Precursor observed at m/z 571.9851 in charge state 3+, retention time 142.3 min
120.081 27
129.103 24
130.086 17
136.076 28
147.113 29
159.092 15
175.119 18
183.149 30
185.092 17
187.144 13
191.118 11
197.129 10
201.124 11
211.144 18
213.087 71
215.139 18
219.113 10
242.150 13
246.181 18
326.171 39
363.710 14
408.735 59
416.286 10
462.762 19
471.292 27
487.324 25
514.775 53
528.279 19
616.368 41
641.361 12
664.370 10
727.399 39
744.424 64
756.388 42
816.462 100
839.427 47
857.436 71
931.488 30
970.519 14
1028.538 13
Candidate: ERLEIDTLQEAGIVK
ID confidence: high
Runners-up: none
Modifications: none | Formula: C74H128N20O26 | Monoisotopic mass: 1712.9309 Da | Bonds covered: 10 of 14 | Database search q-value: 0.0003 | From protein: THO complex subunit 2 (tho2, E2QCS8) | Location: 185-199 | Protein's organism: Drosophila melanogaster | Measured neutral mass: 1712.933 Da | Order not shown by the fragments: E1-E4, G12-I13
Fragment annotation: 129.103 [y1-H2O], 130.086 [y1-NH3], 147.113 [y1], 187.144 [int. TL-CO], 191.118 [b3-H2O++], 197.129 [int. TL-H2O], 215.139 [int. TL], 242.150 [int. LQ], 246.181 [y2], 363.710 [y7-H2O++], 416.286 [y4], 487.324 [y5], 528.279 [b4], 616.368 [y6], 641.361 [b5], 727.399 [y7-NH3], 744.424 [y7], 756.388 [b6], 839.427 [b7-H2O], 857.436 [b7], 970.519 [b8]
Another precursor seems to contribute: LPDPFTPNLK [z=2] - 211.144 [b2], 326.171 [b3], 471.292 [y4], 816.462 [y7], 931.488 [y8], 1028.538 [y9]

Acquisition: The sample originates from Drosophila melanogaster. Sample details: strain: S2R+; material: cells; genotype: control knockdown (lacZ dsRNA). Protein digestion was performed with trypsin. The instrument was Q Exactive Plus, and the fragmentation method was HCD.